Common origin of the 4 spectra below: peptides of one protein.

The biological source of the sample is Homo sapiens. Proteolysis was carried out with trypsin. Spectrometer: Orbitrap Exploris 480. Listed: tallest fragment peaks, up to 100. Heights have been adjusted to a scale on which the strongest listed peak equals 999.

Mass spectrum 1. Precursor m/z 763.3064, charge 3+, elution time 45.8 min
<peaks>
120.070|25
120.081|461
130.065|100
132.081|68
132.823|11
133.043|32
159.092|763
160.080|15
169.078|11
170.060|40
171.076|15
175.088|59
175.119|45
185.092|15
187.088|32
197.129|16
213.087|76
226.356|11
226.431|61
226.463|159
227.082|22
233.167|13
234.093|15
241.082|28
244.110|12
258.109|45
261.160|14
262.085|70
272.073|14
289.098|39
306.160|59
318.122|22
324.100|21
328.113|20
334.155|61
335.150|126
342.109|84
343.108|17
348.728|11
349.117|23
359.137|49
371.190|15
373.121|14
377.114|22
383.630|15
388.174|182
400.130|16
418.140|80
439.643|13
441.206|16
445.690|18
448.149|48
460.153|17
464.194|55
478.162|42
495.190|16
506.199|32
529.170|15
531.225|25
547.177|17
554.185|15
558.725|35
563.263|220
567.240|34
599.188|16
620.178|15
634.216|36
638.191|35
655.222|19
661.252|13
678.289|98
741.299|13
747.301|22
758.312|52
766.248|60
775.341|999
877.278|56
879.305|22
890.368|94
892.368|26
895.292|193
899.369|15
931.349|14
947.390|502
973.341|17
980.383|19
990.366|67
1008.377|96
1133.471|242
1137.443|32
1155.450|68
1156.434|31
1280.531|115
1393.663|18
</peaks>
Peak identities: Imm-F 120.081, Imm-C(cam) 133.043, Imm-W 159.092, y1 175.119, internal DP-CO 185.092, internal DP 213.087, internal LF-CO 233.167, a2 234.093, internal WG 244.110, internal QE 258.109, internal LF 261.160, b2 262.085, internal C(cam)Q 289.098, internal FW-CO 306.160, y2-NH3 318.122, internal DPD 328.113, internal FW 334.155, y2 335.150, b3 349.117, internal WGD 359.137, internal QEL 371.190, internal C(cam)SE 377.114, y6^2 388.174, internal EC(cam)Q-H2O 400.130, internal EC(cam)Q 418.140, y7^2 445.690, b4-H2O 460.153, y3 464.194, b4 478.162, internal C(cam)QEL 531.225, y9-NH3^2 558.725, y4 563.263, y9^2 567.240, b5-H2O 620.178, b5 638.191, y5 678.289, y6-NH3 758.312, b6 766.248, y6 775.341, b7-H2O 877.278, y7 890.368, b7 895.292, y8 947.390, a8 980.383, b8-H2O 990.366, b8 1008.377, y9 1133.471, b9-H2O 1137.443, b9 1155.450, y10 1280.531
Candidates:
* TC(cam)SEC(cam)QELFWGDPDVEC(cam)R (prob. 0.99)

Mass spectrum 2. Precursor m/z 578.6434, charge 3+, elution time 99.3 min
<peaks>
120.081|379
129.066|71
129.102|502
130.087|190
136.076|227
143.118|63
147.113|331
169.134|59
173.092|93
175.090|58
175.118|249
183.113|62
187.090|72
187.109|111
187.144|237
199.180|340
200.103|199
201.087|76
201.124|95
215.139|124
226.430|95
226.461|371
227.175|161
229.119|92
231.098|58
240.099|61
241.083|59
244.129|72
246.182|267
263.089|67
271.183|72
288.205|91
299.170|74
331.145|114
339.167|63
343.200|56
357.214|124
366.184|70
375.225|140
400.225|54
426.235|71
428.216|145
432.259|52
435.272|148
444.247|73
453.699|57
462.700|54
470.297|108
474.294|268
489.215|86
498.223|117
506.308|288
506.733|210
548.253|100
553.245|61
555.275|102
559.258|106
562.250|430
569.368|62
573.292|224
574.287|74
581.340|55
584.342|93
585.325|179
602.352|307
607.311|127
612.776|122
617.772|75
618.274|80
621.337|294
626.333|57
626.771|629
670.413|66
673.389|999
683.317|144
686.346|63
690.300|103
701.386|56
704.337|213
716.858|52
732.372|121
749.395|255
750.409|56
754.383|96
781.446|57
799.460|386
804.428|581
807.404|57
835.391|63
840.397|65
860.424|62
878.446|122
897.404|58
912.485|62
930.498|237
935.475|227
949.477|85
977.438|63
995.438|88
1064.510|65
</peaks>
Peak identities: y1-H2O 129.102, y1-NH3 130.087, y1 147.113, b3-H2O^2 169.134, a2 199.180, b2 227.175, y2 246.182, internal AQV 299.170, internal MAQ 331.145, internal KDV 343.200, y3-H2O 357.214, y3 375.225, internal AQVE 428.216, internal KDVT 444.247, b4 470.297, y4 474.294, b5 569.368, y10-H2O^2 574.287, y5-H2O 584.342, y5-NH3 585.325, y5 602.352, b6 670.413, y6 673.389, y13^2 754.383, b7-H2O 781.446, b7 799.460, y7 804.428, b8-H2O 912.485, b8 930.498, y8 935.475, y9 1064.510
Candidates:
* LIKDVTEMMAQVEVK (prob. 0.99)
Probable co-eluting peptide: ATGHGEHFSAQELAEQDAFLR (4+), giving b2 173.092, y1 175.118, y2 288.205, y3 435.272, y4 506.308, y5 621.337, b7 690.300, y6 749.395, y8 949.477, b10 995.438

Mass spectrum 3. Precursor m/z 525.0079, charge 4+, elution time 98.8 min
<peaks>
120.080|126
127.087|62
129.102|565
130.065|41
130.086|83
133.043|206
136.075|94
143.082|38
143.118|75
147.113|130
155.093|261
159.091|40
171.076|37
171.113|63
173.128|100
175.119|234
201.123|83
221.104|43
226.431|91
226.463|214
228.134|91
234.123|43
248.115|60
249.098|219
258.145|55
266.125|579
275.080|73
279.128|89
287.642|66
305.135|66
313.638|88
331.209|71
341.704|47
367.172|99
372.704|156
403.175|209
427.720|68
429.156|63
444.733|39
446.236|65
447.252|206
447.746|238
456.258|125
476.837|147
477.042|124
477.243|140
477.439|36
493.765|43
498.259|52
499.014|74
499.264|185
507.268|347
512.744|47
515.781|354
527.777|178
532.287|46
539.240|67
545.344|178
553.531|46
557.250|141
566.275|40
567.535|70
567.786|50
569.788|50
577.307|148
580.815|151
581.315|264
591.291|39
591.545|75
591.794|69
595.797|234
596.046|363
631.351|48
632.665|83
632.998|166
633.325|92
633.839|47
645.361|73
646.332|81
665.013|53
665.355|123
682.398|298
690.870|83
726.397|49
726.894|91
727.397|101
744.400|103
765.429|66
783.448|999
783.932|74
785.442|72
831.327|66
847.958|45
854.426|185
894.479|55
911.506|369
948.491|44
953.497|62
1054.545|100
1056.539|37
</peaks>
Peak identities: y1-H2O 129.102, y1-NH3 130.086, Imm-C(cam) 133.043, y1 147.113, Imm-W 159.091, y2-NH3 258.145, b6^2 279.128, b4 403.175, y7^2 427.720, y8^2 477.243, y9^2 527.777, y4 532.287, b6-H2O 539.240, b6 557.250, y10^2 577.307, y5 646.332, y13^2 690.870, b9 831.327, y7 854.426, y8 953.497, y9 1054.545
Candidates:
* KC(cam)GGPGC(cam)GGLVTVAHNAWQK (prob. 0.99)

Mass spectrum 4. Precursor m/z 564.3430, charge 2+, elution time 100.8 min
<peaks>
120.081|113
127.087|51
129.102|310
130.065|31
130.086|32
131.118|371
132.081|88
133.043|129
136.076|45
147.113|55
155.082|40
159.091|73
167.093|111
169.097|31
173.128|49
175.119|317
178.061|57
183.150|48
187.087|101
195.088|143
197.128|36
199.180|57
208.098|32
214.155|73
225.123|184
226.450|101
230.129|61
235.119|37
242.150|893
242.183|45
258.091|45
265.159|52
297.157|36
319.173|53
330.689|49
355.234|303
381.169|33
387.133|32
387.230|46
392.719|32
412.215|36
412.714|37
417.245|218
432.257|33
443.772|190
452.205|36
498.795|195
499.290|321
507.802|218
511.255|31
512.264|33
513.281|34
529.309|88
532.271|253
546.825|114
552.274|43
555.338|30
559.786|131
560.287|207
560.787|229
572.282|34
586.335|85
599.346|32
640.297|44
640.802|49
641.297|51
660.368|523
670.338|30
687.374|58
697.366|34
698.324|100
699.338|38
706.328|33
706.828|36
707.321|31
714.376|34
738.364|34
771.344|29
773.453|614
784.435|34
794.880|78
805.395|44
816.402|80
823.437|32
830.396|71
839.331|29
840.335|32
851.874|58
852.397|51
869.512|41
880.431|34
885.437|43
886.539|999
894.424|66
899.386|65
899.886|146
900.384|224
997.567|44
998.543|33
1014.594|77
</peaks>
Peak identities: y1 175.119, a2 214.155, b2-NH3 225.123, b2 242.150, y5^2 330.689, b3 355.234, y6^2 387.230, y3 417.245, y7^2 443.772, y8-H2O^2 498.795, y8-NH3^2 499.290, y8^2 507.802, y4 532.271, prec-H2O^2 555.338, y5 660.368, y6 773.453, y7-NH3 869.512, y7 886.539, y8-NH3 997.567, y8 1014.594
Candidates:
* LQLLKDLER (prob. 0.99)

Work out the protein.
Laminin subunit beta-1 (LAMB1, P07942).